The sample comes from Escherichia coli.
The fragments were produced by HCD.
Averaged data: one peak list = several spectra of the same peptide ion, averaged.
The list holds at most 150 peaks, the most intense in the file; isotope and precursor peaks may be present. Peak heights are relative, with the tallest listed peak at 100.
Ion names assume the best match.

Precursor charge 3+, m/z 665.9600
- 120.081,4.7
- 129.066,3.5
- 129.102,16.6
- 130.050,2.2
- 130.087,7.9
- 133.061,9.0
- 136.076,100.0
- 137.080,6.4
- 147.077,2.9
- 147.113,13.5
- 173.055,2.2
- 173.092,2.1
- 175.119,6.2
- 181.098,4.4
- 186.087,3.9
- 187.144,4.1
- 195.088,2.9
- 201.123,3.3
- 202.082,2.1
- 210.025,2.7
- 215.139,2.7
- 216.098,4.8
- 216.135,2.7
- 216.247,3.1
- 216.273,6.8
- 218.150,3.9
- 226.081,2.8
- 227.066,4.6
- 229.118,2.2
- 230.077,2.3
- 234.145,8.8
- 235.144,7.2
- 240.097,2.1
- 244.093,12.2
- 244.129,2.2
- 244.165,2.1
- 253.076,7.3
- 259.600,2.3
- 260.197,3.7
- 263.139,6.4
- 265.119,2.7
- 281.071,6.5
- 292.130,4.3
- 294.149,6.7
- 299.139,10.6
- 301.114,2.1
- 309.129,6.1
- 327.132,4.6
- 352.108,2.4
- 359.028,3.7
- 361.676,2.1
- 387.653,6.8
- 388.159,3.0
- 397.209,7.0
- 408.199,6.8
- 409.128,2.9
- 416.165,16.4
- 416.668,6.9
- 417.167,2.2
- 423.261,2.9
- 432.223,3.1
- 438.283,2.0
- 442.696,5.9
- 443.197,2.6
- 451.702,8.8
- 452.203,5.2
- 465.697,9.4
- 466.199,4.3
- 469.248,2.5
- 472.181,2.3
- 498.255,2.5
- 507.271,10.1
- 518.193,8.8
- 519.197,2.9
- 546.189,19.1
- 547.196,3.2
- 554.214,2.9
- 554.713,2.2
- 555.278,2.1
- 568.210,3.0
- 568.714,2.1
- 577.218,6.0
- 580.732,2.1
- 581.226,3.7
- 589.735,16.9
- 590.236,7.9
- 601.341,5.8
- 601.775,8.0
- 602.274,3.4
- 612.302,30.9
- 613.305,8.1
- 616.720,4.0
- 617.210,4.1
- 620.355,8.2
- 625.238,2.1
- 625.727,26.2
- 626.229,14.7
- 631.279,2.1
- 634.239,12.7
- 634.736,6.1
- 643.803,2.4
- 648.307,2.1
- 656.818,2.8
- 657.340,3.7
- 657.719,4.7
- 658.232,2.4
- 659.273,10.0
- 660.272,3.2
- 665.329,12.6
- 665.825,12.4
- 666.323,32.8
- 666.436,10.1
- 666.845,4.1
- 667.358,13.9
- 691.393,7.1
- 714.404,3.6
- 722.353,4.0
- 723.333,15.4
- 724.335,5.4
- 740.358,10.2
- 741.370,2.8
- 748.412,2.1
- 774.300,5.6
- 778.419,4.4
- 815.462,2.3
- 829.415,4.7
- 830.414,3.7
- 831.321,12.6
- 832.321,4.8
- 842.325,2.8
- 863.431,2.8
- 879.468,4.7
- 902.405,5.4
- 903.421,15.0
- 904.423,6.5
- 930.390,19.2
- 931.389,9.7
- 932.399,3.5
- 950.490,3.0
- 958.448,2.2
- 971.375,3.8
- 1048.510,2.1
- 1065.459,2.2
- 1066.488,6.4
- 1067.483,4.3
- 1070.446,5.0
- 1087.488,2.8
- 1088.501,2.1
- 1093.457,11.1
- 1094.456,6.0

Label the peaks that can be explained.
147.11 -> y1 +K; 234.15 -> y2 +S; 397.21 -> y3 +Y; 498.26 -> y4 +T; 555.28 -> y5 +G; 612.30 -> y6 +G; 740.36 -> y7 +Q; 903.42 -> y8 +Y; 1066.49 -> y9 +Y; 281.07 -> b2 +C(pyrocam)H; 352.11 -> b3 +A; 409.13 -> b4 +G; 546.19 -> b5 +H; 659.27 -> b6 +L; 774.30 -> b7 +N(deam); 387.65 -> b7^2+; 831.32 -> b8 +G; 416.17 -> b8^2+; 930.39 -> b9 +V; 465.70 -> b9^2+; 1093.46 -> b10 +Y; 129.10 -> y1-H2O; 130.09 -> y1-NH3; 216.14 -> y2-H2O; 722.35 -> y7-H2O; 723.33 -> y7-NH3; 361.68 -> y7-H2O^2+; 253.08 -> a2; 518.19 -> a5; 631.28 -> a6; 902.41 -> a9; 1065.46 -> a10; 129.07 -> int AG; 173.06 -> int N(deam)G; 186.09 -> int QG; 195.09 -> int GH; 201.12 -> int LN(deam)-CO; 216.10 -> int GGT; 229.12 -> int LN(deam); 235.14 -> int VY-CO; 263.14 -> int VY; 265.12 -> int TY; 292.13 -> int YQ; 299.14 -> int YY-CO; 327.13 -> int YY; 136.08 -> immonium Y; 137.08 -> immonium Y iso1; 388.16 -> b7^2+ iso1; 416.67 -> b8^2+ iso1; 417.17 -> b8^2+ iso2; 466.20 -> b9^2+ iso1; 519.20 -> a5 iso1; 547.20 -> b5 iso1; 613.31 -> y6 iso1; 660.27 -> b6 iso1; 724.34 -> y7-NH3 iso1; 741.37 -> y7 iso1; 832.32 -> b8 iso1; 904.42 -> y8 iso1; 931.39 -> b9 iso1; 932.40 -> b9 iso2; 1067.48 -> y9 iso1; 1094.46 -> b10 iso1

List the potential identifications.
C(pyrocam)HAGHLN(deam)GVYYQGGTYSK (confidence 99%)

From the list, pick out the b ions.
b2, b3, b4, b5, b6, b7, b8, b9 and b10.